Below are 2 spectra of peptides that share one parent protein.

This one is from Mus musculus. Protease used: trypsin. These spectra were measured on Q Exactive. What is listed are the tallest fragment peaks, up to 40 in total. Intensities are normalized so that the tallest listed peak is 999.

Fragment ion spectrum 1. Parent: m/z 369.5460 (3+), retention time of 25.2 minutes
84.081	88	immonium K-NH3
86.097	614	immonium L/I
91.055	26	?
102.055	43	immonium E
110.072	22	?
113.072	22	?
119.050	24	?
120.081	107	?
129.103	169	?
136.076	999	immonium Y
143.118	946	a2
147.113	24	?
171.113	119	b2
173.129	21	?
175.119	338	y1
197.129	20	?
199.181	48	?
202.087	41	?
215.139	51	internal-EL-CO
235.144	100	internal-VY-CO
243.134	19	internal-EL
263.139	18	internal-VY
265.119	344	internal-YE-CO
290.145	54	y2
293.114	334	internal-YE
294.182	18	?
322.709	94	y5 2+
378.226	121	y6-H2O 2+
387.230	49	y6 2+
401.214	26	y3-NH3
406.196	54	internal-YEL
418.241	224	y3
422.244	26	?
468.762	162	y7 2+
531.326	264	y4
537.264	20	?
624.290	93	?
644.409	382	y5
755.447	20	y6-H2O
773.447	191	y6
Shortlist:
1. AVYELLKDR | 99%

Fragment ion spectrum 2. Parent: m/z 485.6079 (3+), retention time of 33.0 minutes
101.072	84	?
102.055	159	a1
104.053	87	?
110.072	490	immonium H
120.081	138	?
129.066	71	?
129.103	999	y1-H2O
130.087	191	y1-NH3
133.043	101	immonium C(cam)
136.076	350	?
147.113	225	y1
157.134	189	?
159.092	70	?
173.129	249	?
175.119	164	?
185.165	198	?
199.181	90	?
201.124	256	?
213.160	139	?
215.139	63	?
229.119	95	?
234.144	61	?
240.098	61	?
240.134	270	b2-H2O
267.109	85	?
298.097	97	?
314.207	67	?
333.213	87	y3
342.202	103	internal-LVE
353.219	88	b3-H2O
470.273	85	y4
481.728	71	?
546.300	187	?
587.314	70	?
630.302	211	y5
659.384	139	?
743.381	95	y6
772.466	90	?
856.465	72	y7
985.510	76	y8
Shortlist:
1. EKLVELLC[Carbamidomethyl]HSVK | 99%

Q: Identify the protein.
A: Podocalyxin (Podxl, Q9R0M4).

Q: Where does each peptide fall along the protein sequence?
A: EKLVELLCHSVK (319-330), AVYELLKDR (368-376).

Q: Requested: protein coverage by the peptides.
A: Sequence coverage: 21/503 residues, 4%.